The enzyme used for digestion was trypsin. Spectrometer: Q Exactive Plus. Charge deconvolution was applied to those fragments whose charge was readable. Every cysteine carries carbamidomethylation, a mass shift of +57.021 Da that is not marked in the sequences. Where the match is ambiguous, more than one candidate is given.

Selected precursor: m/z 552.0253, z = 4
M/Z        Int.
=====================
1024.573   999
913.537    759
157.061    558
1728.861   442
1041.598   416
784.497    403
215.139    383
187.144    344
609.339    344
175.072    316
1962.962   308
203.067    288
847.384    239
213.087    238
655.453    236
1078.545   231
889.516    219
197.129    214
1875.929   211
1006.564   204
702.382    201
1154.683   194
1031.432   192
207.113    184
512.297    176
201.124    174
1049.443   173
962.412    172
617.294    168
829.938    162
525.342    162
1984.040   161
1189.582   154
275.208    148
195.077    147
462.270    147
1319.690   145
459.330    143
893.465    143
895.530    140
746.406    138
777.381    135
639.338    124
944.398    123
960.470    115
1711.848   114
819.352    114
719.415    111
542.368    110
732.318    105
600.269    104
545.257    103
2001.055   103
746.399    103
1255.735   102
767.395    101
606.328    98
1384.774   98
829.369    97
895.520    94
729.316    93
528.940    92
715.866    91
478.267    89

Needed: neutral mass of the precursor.
The expression (m/z − 1.00728) × 4 evaluates to 2204.072 Da.

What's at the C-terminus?
R = arginine.

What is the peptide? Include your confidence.
ELSFGSHQLQGQFHFSLSR (0.99)

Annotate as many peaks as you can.
y(15)	1728.86
a(2)	215.14
y(5)	609.34
y(17)	1962.96
y(9)	1078.55
y(16)	1875.93
y(10)-NH3	1189.58
y(4)	462.27
y(11)	1319.69
y(7)	893.47
y(15)-NH3	1711.85
y(6)	746.40
y(13)+++	528.94
y(12)-NH3++	715.87

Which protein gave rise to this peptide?
Beta-galactosidase (lacZ, A0A7H8UJY5), residues 948 to 966.

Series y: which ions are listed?
y4, y5, y6, y7, y9, y11, y13, y15, y16 and y17.

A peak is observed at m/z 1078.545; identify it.
m/z 1078.545 is identified as y(9), representing the last 9 residues (GQFHFSLSR), charge 1+.

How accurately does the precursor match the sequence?
The calculated value is m/z 552.0264, and the resulting error is -1.9 ppm.